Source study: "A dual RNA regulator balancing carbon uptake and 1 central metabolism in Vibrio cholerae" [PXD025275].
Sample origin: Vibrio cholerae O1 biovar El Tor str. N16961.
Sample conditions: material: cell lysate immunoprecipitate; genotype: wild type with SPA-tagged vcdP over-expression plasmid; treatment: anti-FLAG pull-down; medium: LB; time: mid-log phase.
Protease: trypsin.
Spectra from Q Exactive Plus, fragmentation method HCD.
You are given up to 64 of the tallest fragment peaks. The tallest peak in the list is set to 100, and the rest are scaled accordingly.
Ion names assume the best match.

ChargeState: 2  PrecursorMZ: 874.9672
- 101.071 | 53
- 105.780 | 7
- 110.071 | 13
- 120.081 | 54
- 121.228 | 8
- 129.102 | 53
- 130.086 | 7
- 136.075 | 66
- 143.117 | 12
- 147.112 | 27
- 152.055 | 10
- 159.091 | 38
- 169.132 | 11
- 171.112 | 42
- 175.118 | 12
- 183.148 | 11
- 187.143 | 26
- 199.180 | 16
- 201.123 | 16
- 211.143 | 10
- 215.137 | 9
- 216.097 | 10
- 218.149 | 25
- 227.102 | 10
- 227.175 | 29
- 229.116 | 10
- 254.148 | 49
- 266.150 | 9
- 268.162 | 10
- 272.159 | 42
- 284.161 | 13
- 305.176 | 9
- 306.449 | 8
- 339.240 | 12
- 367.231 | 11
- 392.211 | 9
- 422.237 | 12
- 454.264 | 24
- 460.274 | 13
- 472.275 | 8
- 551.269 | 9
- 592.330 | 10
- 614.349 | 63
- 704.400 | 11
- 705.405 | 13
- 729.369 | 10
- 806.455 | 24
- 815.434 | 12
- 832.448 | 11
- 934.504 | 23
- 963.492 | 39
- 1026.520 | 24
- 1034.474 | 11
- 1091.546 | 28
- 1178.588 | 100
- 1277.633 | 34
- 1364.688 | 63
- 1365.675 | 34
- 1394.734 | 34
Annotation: 147.11 y1+ +K, 218.15 y2+ +A, 460.27 y4+ +EI, 704.40 y6+ +ML, 832.45 y7+ +Q, 963.49 y8+ +M, 1091.55 y9+ +Q, 1178.59 y10+ +S, 1277.63 y11+ +V, 1364.69 y12+ +S, 171.11 b2+ +VA, 272.16 b3+ +T, 472.28 b5+ +LS, 129.10 y1-H2O+, 130.09 y1-NH3+, 201.12 y2-NH3+, 815.43 y7-NH3+, 254.15 b3-H2O+, 367.23 b4-H2O+, 454.26 b5-H2O+, 143.12 a2+, 101.07 Q immonium
Candidate: VATLSVSQMQMLEIAK, very high
PTMs: none
Molecular formula: C75H133N19O24S2
Calculated mass: 1747.9212 Da
Mass error: -0.8 ppm
Intensity explained: 50%
Neutral mass: 1747.920 Da
Order not shown by the fragments: V1-A2, M11-L12, E13-I14